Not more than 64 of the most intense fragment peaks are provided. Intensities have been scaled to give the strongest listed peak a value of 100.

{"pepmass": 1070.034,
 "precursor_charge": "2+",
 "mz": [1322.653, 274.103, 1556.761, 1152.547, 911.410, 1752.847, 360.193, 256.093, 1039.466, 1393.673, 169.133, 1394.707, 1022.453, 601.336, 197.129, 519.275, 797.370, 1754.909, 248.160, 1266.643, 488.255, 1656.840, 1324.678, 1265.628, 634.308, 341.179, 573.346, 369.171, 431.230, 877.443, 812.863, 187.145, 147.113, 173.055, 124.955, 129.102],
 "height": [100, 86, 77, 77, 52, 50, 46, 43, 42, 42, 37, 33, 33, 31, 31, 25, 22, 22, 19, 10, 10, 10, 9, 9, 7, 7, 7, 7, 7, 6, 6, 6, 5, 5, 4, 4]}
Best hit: GDTLPVYAGLLQNYDGDVTK (confidence 99%)
Modified residues: none | Intensity explained: 83% | Cleavages seen: 14 of 19 | Observed mass: 2138.053 Da | Order not shown by the fragments: G1-D2, L4-V6, G16-V18
Matched peaks: 1322.653 -> y12, 274.103 -> b3, 1556.761 -> y14, 1152.547 -> y10, 911.410 -> y8, 360.193 -> internal PVY, 256.093 -> b3-H2O, 1039.466 -> y9, 1393.673 -> y13, 169.133 -> internal PV-CO, 1022.453 -> y9-NH3, 601.336 -> internal PVYAGL, 197.129 -> internal PV, 519.275 -> y5, 797.370 -> y7, 248.160 -> y2, 1324.678 -> b13-H2O, 1265.628 -> y11, 634.308 -> y6, 369.171 -> b4-H2O, 431.230 -> internal PVYA, 147.113 -> y1, 173.055 -> b2, 129.102 -> y1-H2O

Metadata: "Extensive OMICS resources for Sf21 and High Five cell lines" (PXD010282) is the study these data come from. Species listed for the study: Spodoptera frugiperda and Trichoplusia ni. Sample details: strain: High Five; material: cells; extract: tryptic peptides, high pH reversed-phase prefractionated; method: MaxQuant Andromeda peak list, HCD FTMS. Proteins were cut into peptides with trypsin. The software merged each recognised isotope cluster into one peak at charge 1.